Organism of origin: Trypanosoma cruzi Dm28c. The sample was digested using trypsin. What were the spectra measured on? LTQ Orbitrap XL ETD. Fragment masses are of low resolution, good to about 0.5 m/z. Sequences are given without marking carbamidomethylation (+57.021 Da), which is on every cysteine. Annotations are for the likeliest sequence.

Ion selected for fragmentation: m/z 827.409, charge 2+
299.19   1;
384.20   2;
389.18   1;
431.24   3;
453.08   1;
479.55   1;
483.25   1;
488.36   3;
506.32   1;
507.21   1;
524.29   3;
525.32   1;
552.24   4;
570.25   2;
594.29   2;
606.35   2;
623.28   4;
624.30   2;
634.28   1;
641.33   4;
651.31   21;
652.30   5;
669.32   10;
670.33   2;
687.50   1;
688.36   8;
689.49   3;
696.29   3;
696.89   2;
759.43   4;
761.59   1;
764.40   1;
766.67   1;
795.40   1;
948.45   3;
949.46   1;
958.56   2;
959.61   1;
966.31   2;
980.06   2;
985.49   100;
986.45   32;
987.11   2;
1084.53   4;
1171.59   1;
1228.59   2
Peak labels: y9 = 985.49, y9 iso1 = 986.45, b6-H2O = 651.31, b6 = 669.32, y6 = 688.36, y7 = 759.43, a6 = 641.33, b5-H2O = 552.24, y10 = 1084.53, y13^2 = 696.29, y6 iso1 = 689.49, b9-H2O = 948.45, b9 = 966.31, b9-H2O iso1 = 949.46
Best hit: VYYGSVPEAPSELSR
Reliability: confident
Elemental formula: C74H112N18O25; Bond coverage: 5 of 14; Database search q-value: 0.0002; Organism: Trypanosoma cruzi; Observed mass: 1652.803 Da; Residues whose order the peaks leave open: V1-Y2, Y3-S5, P7-E8, P10-R15